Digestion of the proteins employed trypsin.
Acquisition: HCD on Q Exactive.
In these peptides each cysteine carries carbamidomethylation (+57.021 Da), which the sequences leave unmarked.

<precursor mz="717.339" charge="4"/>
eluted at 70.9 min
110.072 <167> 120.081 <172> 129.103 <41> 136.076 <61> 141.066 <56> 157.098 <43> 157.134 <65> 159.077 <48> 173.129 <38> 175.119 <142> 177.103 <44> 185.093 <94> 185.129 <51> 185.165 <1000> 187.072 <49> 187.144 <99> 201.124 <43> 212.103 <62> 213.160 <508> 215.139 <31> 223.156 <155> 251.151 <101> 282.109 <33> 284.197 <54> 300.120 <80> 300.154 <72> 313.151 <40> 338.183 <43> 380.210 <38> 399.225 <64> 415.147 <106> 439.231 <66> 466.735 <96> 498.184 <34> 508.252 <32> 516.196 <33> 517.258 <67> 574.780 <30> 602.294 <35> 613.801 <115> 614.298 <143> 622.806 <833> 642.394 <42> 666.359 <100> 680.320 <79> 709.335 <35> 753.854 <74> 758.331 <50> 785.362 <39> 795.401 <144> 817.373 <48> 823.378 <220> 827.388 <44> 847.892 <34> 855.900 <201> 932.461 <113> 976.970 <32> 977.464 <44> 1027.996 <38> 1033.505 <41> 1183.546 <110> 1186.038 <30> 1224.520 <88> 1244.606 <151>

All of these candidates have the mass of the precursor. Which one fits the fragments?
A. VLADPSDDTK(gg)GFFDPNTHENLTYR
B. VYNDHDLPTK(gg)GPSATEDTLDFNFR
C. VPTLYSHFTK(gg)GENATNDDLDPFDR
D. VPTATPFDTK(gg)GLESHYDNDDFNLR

Final answer: A, VLADPSDDTK(gg)GFFDPNTHENLTYR. Count of matched b and y ions: 21 for A, 3 for B, 1 for C and 1 for D.

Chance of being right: 99%
Fragment annotation:
110.072  imm. H
120.081  imm. F
136.076  imm. Y
157.098  internal-PS-CO
157.134  internal-LA-CO
159.077  internal-AD-CO
175.119  y1
185.093  internal-PS
185.129  internal-LA
185.165  a2
187.072  internal-AD
187.144  internal-LT-CO
212.103  internal-PN
213.160  b2
215.139  internal-LT
282.109  internal-DPS-H2O
284.197  b3
300.120  internal-DPS
300.154  internal-LAD
313.151  internal-PNT
338.183  y2
399.225  b4
415.147  internal-DPSD
439.231  y3
466.735  y7 2+
508.252  y8-H2O 2+
516.196  internal-PSDDT
517.258  y8 2+
613.801  y10-H2O 2+
614.298  y10-NH3 2+
622.806  y10 2+
666.359  y5
680.320  y11 2+
753.854  y12 2+
758.331  internal-PSDDTK(gg)
795.401  y6
823.378  y20 3+
827.388  y13 2+
855.900  y14 2+
932.461  y7
976.970  y15 2+
977.464  y15 2+ 13C
1033.505  y8
1186.038  y19 2+
1244.606  y10